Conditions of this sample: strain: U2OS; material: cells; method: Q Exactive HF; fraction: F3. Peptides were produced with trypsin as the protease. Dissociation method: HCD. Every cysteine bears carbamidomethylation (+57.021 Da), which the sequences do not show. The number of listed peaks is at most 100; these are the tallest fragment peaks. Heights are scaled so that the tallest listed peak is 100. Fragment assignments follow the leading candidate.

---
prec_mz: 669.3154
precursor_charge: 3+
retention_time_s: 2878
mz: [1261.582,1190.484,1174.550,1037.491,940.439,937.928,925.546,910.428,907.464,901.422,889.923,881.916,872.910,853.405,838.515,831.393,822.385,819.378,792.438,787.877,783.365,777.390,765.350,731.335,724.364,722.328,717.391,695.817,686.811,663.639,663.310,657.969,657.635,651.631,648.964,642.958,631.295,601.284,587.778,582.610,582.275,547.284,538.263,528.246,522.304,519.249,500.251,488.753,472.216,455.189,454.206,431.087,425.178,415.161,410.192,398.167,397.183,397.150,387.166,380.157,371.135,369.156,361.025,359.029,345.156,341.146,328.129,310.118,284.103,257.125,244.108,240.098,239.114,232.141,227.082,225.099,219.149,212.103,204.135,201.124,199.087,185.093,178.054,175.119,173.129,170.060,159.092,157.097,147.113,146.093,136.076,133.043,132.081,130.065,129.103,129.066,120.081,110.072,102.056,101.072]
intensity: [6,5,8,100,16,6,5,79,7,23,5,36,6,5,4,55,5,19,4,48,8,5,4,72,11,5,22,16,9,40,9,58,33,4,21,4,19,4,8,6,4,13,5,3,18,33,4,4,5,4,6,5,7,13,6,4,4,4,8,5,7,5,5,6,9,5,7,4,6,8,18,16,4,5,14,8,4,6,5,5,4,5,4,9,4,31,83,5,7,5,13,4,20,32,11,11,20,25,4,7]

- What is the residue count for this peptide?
  It has 18 residues.

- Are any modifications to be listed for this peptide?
  No, none to report.

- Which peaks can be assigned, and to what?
  175.119,y1
522.304,y4
724.364,y6
853.405,y7
940.439,y8
1037.491,y9
519.249,y9(2+)
1174.550,y10
587.778,y10(2+)
1261.582,y11
631.295,y11(2+)
695.817,y12(2+)
731.335,y13(2+)
787.877,y14(2+)
831.393,y15(2+)
881.916,y16(2+)
910.428,y17(2+)
244.108,b2
345.156,b3
686.811,y12-H2O(2+)
722.328,y13-H2O(2+)
822.385,y15-H2O(2+)
872.910,y16-H2O(2+)
901.422,y17-H2O(2+)
663.310,parent-H2O(3+)
663.639,parent-NH3(3+)
157.097,PS-CO internal
173.129,SL-CO internal
185.093,PS internal
201.124,SL internal
225.099,SH internal
425.178,AESH internal
102.056,imm E
110.072,imm H
120.081,imm F
159.092,imm W

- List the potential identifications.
  WGTSLAESHPSESDFSLR, 99%

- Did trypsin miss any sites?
  The peptide contains none.